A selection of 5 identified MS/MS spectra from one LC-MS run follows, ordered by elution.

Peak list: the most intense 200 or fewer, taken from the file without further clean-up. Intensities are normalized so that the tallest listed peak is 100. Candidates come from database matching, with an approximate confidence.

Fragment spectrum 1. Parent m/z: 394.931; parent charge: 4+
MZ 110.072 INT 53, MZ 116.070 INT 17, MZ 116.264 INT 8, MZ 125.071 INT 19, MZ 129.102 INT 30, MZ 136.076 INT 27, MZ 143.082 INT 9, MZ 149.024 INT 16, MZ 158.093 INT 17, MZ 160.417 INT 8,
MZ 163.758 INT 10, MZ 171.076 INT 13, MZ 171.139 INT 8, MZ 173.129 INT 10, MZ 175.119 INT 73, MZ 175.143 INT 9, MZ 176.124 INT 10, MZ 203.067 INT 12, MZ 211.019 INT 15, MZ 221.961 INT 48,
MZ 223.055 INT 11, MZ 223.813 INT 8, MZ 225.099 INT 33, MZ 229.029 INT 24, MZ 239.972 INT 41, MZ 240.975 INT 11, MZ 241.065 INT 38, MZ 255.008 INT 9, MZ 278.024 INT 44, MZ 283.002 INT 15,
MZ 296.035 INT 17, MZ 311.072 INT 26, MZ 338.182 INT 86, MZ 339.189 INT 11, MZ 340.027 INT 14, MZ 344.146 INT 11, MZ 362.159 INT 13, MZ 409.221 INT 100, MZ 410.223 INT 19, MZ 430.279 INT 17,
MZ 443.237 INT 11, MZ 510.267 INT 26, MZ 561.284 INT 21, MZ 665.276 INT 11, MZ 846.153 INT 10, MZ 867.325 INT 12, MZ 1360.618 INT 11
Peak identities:
| m/z | ion |
|---|---|
| 409.22 | y3 |
| 338.18 | b3 |
| 175.12 | y1 |
| 110.07 | immonium H |
| 136.08 | immonium Y |
| 510.27 | y4 |
| 410.22 | y3 iso1 |
| 158.09 | y1-17 |
| 362.16 | internal SHH |
| 339.19 | b3 iso1 |
| 344.15 | internal SHH-18 |
| 176.12 | y1 iso1 |
| 173.13 | a2 |
Suggested sequence: LSHHSTSDDSTAYR (90%)
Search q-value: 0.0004 | Organism: Leishmania tarentolae | Order not fixed by the main ion series: L1-H3, H4-S10, A12-Y13

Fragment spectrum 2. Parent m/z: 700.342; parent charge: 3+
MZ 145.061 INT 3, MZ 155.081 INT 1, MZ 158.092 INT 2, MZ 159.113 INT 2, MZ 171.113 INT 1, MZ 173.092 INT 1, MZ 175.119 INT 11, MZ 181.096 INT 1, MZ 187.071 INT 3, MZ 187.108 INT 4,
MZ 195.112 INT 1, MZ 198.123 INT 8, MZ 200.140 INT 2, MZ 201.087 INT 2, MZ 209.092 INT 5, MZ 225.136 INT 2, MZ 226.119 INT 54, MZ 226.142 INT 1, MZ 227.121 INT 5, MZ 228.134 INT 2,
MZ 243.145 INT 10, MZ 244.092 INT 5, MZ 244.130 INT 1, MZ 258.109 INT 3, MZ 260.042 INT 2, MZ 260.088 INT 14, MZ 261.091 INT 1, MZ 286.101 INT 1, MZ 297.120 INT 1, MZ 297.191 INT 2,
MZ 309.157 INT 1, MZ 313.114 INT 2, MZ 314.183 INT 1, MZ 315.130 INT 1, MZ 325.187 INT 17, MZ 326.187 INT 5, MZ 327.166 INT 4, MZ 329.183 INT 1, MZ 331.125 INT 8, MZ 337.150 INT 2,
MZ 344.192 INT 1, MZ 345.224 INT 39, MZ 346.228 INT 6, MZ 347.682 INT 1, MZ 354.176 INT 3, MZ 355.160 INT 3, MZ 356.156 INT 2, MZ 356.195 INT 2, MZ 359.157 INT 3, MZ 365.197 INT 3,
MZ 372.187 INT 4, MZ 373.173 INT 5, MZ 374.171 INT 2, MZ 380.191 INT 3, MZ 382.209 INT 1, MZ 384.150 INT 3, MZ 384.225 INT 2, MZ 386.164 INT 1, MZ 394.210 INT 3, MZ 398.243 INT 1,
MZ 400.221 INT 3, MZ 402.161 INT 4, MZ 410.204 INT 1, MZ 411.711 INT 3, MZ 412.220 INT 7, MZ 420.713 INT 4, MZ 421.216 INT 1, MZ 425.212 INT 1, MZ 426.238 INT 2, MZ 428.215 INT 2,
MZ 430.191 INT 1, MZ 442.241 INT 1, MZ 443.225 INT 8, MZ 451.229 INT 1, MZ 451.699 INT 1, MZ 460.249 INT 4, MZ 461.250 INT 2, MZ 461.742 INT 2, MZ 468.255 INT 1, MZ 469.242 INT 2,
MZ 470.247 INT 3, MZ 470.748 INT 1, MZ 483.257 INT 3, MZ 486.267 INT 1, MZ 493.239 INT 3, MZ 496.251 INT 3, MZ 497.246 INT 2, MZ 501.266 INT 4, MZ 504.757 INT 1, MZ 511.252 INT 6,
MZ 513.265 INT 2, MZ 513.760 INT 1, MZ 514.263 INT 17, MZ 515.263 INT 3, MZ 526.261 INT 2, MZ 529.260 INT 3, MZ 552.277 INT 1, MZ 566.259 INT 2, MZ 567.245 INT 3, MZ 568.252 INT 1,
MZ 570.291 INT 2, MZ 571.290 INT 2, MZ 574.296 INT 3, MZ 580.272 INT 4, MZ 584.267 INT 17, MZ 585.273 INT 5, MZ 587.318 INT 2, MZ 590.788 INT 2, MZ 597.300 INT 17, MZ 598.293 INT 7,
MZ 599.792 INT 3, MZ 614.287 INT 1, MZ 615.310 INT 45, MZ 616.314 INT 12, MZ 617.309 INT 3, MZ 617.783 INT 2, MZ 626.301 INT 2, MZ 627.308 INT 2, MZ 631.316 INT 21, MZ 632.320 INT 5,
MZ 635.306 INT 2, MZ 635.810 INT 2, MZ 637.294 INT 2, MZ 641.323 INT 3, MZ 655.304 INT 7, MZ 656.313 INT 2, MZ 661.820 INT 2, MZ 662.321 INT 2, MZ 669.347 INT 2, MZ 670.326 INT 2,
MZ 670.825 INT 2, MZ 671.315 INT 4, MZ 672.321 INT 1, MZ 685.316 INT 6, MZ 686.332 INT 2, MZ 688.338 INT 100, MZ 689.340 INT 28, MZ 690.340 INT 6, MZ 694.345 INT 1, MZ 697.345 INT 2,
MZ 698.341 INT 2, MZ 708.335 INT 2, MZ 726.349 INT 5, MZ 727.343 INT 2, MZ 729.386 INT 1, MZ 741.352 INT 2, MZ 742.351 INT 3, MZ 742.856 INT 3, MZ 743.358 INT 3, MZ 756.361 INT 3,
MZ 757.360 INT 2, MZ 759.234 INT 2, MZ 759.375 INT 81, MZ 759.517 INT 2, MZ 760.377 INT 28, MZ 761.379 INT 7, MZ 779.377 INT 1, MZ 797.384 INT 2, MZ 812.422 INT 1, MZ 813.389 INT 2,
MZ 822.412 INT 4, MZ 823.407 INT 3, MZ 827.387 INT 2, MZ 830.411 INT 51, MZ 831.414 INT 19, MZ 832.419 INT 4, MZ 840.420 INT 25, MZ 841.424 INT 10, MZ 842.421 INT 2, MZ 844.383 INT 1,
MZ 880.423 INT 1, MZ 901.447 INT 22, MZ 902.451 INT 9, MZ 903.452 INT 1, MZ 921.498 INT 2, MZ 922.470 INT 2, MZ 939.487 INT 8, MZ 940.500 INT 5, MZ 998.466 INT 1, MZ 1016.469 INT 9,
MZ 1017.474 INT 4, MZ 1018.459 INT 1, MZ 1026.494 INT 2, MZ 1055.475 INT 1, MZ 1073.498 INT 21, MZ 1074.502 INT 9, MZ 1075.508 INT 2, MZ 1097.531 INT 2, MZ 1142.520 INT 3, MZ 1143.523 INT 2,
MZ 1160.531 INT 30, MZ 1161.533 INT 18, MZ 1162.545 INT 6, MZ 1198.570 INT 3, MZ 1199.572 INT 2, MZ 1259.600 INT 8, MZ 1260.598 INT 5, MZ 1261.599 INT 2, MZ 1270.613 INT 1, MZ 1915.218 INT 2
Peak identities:
| m/z | ion |
|---|---|
| 688.34 | y7 |
| 759.38 | y8 |
| 226.12 | b2-17 |
| 830.41 | y9 |
| 615.31 | b6 |
| 345.22 | y3 |
| 1160.53 | y13 |
| 760.38 | y8 iso1 |
| 689.34 | y7 iso1 |
| 840.42 | b8 |
| 901.45 | y10 |
| 1073.50 | y12 |
| 631.32 | y6 |
| 831.41 | y9 iso1 |
| 1161.53 | y13 iso1 |
| 584.27 | internal PQVSGD |
| 597.30 | b6-18 |
| 514.26 | b5 |
| 325.19 | internal PQV |
| 260.09 | internal SGD |
| 616.31 | b6 iso1 |
| 175.12 | y1 |
| 243.15 | b2 |
| 841.42 | b8 iso1 |
| 1074.50 | y12 iso1 |
| 1016.47 | y11 |
| 902.45 | y10 iso1 |
| 331.13 | internal SGDA |
| 939.49 | b9 |
| 443.23 | b4 |
| 1259.60 | y14 |
| 412.22 | internal PQVS |
| 761.38 | y8 iso2 |
| 346.23 | y3 iso1 |
| 1162.55 | y13 iso2 |
| 690.34 | y7 iso2 |
| 244.09 | internal GDA |
| 585.27 | internal PQVSGD iso1 |
| 632.32 | y6 iso1 |
| 1260.60 | y14 iso1 |
| 227.12 | b2-17 iso1 |
| 373.17 | internal EAAT |
| 326.19 | internal PQV iso1 |
| 726.35 | b16-17^2 |
| 372.19 | b3 |
| 671.32 | y7-17 |
| 832.42 | y9 iso2 |
| 327.17 | internal TPQ |
| 1017.47 | y11 iso1 |
| 460.25 | y4 |
| 187.11 | internal VS |
| 822.41 | b8-18 |
| 420.71 | b8^2 |
| 411.71 | b8-18^2 |
| 470.25 | b9^2 |
| 187.07 | internal DA |
| 145.06 | internal SG |
| 400.22 | internal KEAA |
| 742.35 | y8-17 |
| 1142.52 | y13-18 |
| 380.19 | y8^2 |
| 355.16 | b3-17 |
| 359.16 | internal VSGD |
| 258.11 | internal DAA |
| 574.30 | y5 |
| 743.36 | y8-17 iso1 |
| 599.79 | b12^2 |
| 1198.57 | b12 |
| 515.26 | b5 iso1 |
| 354.18 | b3-18 |
| 496.25 | b5-18 |
| 426.24 | internal TPQV |
| 842.42 | b8 iso2 |
| 461.25 | y4 iso1 |
| 1075.51 | y12 iso2 |
| 201.09 | internal EA |
| 661.82 | b14-18^2 |
| 469.24 | internal PQVSG |
| 1199.57 | b12 iso1 |
| 1143.52 | y13-18 iso1 |
| 670.33 | y7-18 |
| 813.39 | y9-17 |
| 200.14 | internal QV-28 |
| 635.31 | b13^2 |
| 228.13 | internal QV |
| 635.81 | b13^2 iso1 |
| 662.32 | b14-18^2 iso1 |
| 590.79 | b12-18^2 |
| 159.11 | internal VS-28 |
| 626.30 | b13-18^2 |
| 922.47 | b9-17 |
| 1261.60 | y14 iso2 |
| 158.09 | y1-17 |
| 587.32 | a6 |
| 697.35 | b15-18^2 |
| 225.14 | b2-18 |
| 421.22 | b8^2 iso1 |
| 171.11 | internal GL |
| 903.45 | y10 iso2 |
| 504.76 | b10-18^2 |
| 513.76 | b10^2 |
| 614.29 | y6-17 |
| 998.47 | y11-18 |
| 315.13 | internal GDAA |
| 173.09 | internal AT |
| 244.13 | internal AAT |
| 451.23 | y10^2 |
| 344.19 | a3 |
| 812.42 | a8 |
| 155.08 | internal AT-18 |
| 261.09 | internal SGD iso1 |
| 347.68 | b7-18^2 |
| 329.18 | internal KEA |
| 470.75 | b9^2 iso1 |
| 672.32 | y7-17 iso1 |
| 442.24 | y4-18 |
| 486.27 | a5 |
| 425.21 | b4-18 |
| 309.16 | internal TPQ-18 |
Suggested sequence: NKEAATPQVSGDAAAGGNDGLR (99%)
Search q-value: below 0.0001 | Organism: Leishmania tarentolae | Order not fixed by the main ion series: N1-K2, P7-Q8, G20-L21

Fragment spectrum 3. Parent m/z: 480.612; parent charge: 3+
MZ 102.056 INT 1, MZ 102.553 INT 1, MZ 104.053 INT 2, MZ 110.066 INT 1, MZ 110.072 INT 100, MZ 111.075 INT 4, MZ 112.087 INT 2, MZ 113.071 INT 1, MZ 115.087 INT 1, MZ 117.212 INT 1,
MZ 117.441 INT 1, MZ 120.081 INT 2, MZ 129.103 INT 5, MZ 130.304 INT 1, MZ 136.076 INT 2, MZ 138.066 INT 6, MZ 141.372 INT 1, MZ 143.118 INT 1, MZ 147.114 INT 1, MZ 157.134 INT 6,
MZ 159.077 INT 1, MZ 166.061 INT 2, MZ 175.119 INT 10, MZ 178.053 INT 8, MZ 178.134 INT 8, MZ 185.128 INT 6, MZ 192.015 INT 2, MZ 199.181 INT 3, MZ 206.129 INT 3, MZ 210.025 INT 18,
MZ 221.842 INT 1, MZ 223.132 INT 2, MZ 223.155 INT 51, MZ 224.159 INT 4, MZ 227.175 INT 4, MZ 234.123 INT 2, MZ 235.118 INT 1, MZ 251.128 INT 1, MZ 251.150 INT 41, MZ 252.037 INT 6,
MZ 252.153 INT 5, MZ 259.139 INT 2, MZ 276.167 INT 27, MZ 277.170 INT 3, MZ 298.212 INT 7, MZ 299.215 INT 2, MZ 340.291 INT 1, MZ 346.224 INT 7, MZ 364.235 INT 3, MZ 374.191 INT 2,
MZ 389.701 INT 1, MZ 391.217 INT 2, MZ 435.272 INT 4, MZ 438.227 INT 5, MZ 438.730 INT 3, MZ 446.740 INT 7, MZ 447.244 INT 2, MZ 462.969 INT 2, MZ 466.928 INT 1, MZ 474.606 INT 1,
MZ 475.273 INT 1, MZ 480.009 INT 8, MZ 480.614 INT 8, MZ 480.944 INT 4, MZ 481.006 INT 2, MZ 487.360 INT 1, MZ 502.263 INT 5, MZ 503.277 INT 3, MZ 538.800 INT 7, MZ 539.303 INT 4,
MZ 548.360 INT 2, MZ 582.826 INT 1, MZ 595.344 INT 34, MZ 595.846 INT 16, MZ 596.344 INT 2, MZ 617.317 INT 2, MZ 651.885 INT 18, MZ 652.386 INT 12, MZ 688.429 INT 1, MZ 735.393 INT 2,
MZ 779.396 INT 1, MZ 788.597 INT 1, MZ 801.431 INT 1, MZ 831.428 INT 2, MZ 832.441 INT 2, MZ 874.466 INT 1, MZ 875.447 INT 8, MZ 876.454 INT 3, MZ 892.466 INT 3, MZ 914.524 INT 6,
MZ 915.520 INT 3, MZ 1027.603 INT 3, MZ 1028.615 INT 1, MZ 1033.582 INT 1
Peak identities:
| m/z | ion |
|---|---|
| 110.07 | immonium H |
| 223.16 | a2 |
| 251.15 | b2 |
| 595.34 | y10^2 |
| 276.17 | y2 |
| 651.89 | y11^2 |
| 595.85 | y10^2 iso1 |
| 652.39 | y11^2 iso1 |
| 175.12 | y1 |
| 875.45 | y7-17 |
| 480.61 | precursor^3 |
| 346.22 | b3-18 |
| 538.80 | y9^2 |
| 298.21 | internal LLA |
| 446.74 | y7^2 |
| 157.13 | internal LA-28 |
| 185.13 | internal LA |
| 502.26 | y4 |
| 438.23 | y7-17^2 |
| 252.15 | b2 iso1 |
| 227.18 | internal LL |
| 539.30 | y9^2 iso1 |
| 224.16 | a2 iso1 |
| 480.94 | precursor^3 iso1 |
| 111.08 | immonium H iso1 |
| 435.27 | b4 |
| 364.24 | b3 |
| 892.47 | y7 |
| 199.18 | internal LL-28 |
| 503.28 | y8^2 |
| 438.73 | y7-17^2 iso1 |
| 876.45 | y7-17 iso1 |
| 277.17 | y2 iso1 |
| 447.24 | y7^2 iso1 |
| 112.09 | immonium R-17 |
| 259.14 | y2-17 |
| 596.34 | y10^2 iso2 |
| 617.32 | internal PHRPE |
| 548.36 | b5 |
| 299.22 | internal LLA iso1 |
| 235.12 | internal PH |
| 582.83 | b10^2 |
| 474.61 | precursor-18^3 |
| 874.47 | y7-18 |
| 389.70 | y6-17^2 |
| 102.06 | immonium E |
Suggested sequence: HLLAIPHRPETR (99%)
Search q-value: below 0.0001 | Organism: Leishmania tarentolae | Order not fixed by the main ion series: P6-R8, P9-E10

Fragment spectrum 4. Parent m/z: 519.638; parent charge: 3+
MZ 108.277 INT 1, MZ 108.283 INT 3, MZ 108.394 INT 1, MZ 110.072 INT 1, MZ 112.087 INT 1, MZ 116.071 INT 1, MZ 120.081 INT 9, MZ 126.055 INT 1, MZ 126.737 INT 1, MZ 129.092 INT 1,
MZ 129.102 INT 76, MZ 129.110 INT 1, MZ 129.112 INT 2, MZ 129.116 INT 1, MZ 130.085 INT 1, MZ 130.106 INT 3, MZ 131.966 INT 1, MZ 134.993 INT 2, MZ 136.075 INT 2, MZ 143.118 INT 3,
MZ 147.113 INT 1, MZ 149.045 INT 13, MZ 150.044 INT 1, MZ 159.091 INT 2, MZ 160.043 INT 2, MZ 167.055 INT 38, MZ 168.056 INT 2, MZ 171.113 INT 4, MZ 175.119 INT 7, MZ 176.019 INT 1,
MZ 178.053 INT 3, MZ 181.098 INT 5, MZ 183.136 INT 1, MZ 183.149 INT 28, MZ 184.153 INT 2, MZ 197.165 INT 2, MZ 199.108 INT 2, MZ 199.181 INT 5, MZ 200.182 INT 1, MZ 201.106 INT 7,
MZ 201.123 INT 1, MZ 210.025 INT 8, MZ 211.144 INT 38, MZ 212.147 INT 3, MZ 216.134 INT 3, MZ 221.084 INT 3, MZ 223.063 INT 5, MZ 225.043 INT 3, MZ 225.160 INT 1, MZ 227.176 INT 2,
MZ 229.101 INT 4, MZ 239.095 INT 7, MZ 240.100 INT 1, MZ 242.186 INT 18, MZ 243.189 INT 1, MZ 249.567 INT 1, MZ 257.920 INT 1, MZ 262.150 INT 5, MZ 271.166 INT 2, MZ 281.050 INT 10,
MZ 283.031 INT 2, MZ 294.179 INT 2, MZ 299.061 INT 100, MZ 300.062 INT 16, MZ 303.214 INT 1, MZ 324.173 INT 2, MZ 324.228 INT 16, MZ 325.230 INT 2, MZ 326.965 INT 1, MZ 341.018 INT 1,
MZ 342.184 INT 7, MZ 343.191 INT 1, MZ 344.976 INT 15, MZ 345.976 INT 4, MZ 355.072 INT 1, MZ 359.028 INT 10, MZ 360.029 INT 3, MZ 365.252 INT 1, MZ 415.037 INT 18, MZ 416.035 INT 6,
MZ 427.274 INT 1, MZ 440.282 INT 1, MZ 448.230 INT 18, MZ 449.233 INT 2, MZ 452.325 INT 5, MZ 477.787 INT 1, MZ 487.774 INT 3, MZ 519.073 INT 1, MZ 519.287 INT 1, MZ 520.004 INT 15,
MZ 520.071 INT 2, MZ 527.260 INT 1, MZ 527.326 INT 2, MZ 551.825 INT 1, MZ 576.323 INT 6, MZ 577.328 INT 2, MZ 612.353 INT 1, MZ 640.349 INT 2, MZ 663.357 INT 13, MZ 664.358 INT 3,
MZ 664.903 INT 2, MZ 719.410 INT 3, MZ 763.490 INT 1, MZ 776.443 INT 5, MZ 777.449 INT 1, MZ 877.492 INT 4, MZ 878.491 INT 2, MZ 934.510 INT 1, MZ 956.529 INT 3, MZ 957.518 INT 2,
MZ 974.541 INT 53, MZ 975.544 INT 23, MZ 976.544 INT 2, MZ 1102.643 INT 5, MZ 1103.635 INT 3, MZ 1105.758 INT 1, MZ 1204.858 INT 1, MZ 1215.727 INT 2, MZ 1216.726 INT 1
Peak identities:
| m/z | ion |
|---|---|
| 974.54 | y8 |
| 975.54 | y8 iso1 |
| 448.23 | y3 |
| 324.23 | internal PLL |
| 663.36 | y5 |
| 201.11 | a2 |
| 342.18 | b3 |
| 175.12 | y1 |
| 576.32 | y4 |
| 262.15 | y2 |
| 452.33 | internal PLLK |
| 1102.64 | y9 |
| 776.44 | y6 |
| 229.10 | b2 |
| 877.49 | y7 |
| 664.36 | y5 iso1 |
| 956.53 | y8-18 |
| 487.77 | y8^2 |
| 129.11 | immonium R |
| 449.23 | y3 iso1 |
| 878.49 | y7 iso1 |
| 957.52 | y8-17 |
| 324.17 | b3-18 |
| 325.23 | internal PLL iso1 |
| 1215.73 | y10 |
| 664.90 | y11^2 |
| 159.09 | immonium W |
| 577.33 | y4 iso1 |
| 976.54 | y8 iso2 |
| 1216.73 | y10 iso1 |
| 343.19 | b3 iso1 |
| 551.83 | y9^2 |
| 777.45 | y6 iso1 |
| 112.09 | immonium R-17 |
Suggested sequence: MPLLKPTLSKWSR (99%)
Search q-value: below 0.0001 | Organism: Leishmania tarentolae | Order not fixed by the main ion series: M1-P2

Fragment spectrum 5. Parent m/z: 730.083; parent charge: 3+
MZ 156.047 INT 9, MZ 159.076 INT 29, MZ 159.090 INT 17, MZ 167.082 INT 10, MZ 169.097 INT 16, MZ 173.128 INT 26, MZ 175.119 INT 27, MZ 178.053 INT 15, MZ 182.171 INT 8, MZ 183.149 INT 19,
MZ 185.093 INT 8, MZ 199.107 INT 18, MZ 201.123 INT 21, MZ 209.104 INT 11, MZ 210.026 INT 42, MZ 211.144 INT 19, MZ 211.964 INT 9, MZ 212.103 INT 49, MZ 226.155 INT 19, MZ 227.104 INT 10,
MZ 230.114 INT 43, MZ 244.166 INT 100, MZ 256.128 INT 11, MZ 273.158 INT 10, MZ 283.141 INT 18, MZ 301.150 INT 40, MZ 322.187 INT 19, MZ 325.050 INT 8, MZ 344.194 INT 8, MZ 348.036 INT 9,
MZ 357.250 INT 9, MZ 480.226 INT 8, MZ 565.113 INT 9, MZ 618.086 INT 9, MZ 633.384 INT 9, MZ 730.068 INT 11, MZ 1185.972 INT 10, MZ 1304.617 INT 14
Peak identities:
| m/z | ion |
|---|---|
| 244.17 | y2 |
| 212.10 | b3-18 |
| 230.11 | b3 |
| 301.15 | b4 |
| 159.08 | b2 |
| 211.14 | internal IP |
| 226.16 | y2-18 |
| 183.15 | internal IP-28 |
| 322.19 | internal LHA |
| 199.11 | internal PT |
| 283.14 | b4-18 |
| 169.10 | internal AP |
| 209.10 | internal HA |
| 273.16 | a4 |
| 357.25 | y3 |
Suggested sequence: ASAAAPTLHAILYHALVMIPK (90%)
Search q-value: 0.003 | Organism: Leishmania tarentolae | Order not fixed by the main ion series: A1-S2, A5-M18, P20-K21

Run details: Species listed for the study: Leishmania tarentolae and Trypanosoma cruzi cruzi. The proteins had been digested by trypsin. Run on Q Exactive, fragmented with HCD.